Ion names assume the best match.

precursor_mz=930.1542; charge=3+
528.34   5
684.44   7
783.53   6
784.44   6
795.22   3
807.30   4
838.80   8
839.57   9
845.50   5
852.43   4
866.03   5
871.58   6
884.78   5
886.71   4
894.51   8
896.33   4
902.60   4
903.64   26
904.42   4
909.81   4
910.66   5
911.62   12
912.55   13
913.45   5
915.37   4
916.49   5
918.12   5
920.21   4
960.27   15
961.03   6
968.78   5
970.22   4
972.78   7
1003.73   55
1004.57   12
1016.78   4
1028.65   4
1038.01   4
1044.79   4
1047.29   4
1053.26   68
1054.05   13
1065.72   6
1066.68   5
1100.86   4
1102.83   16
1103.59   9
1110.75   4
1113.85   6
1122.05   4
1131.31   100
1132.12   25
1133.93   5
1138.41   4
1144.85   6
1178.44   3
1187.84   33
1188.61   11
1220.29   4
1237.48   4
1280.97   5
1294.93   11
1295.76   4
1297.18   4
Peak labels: 1131.31 y20^2; 1053.26 y18^2; 1003.73 y17^2; 1187.84 y21^2; 903.64 y15^2; 1102.83 y19^2; 960.27 y16^2; 1294.93 y23^2; 838.80 y14^2; 684.44 b7; 783.53 b8; 528.34 b5
Putative peptide: VTDVLGVVSLESEIM(ox)EVFEGHTLIR
Estimated probability: 99%
PTMs: oxidation on M15
Mass error: +1.5 ppm
Cleavages seen: 9 of 24
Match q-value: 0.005
Stretches of unproven order: V1-T2, D3-V4, S12-R25

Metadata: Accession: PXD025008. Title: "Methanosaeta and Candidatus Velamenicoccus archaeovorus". Metaproteomics of a methanogenic limonene-degrading enrichment culture containing Methanosaeta and the Omnitrophica (OP3) epibiont Candidatus Velamenicoccus archaeovorus, to study its predatory metabolism. Two replicate cultures were split by differential centrifugation into three cell fractions (10kS cells, 100S aggregates, 100S cells), each separated by SDS-PAGE into 10 gel slices. The sample: run type: fraction series; organism: Methanosaeta and Candidatus Velamenicoccus archaeovorus (enrichment culture); material: cells; medium: methanogenic medium with limonene as carbon source; extract: 10 000 S pellet (10kS cells); fraction: gel slice 02. The digestion used trypsin. Tandem mass spectra were obtained on LTQ Orbitrap Velos by means of CID fragmentation. The fragment scans are low resolution (about ±0.5 m/z).